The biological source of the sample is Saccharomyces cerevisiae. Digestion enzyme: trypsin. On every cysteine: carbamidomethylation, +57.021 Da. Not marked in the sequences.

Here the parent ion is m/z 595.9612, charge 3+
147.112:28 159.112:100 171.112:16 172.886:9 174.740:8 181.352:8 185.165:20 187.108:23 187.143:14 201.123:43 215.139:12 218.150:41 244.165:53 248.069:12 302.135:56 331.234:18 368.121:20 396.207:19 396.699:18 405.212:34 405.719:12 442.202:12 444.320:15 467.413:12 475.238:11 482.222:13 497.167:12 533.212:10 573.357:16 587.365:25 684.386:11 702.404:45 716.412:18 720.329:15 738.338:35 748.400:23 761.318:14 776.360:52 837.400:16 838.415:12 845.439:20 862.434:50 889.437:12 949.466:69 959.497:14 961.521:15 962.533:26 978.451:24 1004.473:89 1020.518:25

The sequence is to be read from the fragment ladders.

The precursor at m/z 595.9612 with charge 3+ has a neutral mass of 1784.862 Da.

y ladder as read from the C-terminus, with water plus a proton (19.018) as the base:
y1 147.112: +128.094 = K
y2 218.150: +71.038 = A
y3 331.234: +113.084 = L/I
y4 444.320: +113.086 = L/I
y5 573.357: +129.037 = E
y6 702.404: +129.047 = E
y7 862.434: +160.030 = C(+57.02)
y8 949.466: +87.032 = S
From the last y ion to the intact peptide (MH+): 836.40 = residues not identified by this step

b ions, from the N-terminus, starting at a proton (1.007):
b? 738.338: +737.331 = residues not identified by this step
b? 837.400: +99.062 = V

Result: [gap 737.331]VSCEELLAK, incomplete where a mass is shown. L = Leu or Ile.

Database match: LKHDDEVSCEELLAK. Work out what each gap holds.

The gap of 737.331 is LKHDDE, calculated 737.334.
The whole peptide comes to 1784.861 Da, against 1784.862 measured.

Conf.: very strong, 99%
Interpreted peaks: 949.47 is y(8), 776.36 is b(13)-NH3^2+, 862.43 is y(7), 702.40 is y(6), 201.12 is y(2)-NH3, 218.15 is y(2), 738.34 is b(6), 147.11 is y(1), 368.12 is int HDD, 331.23 is y(3), 837.40 is b(7), 573.36 is y(5), 444.32 is y(4), 720.33 is b(6)-H2O, 684.39 is y(6)-H2O, 475.24 is y(8)^2+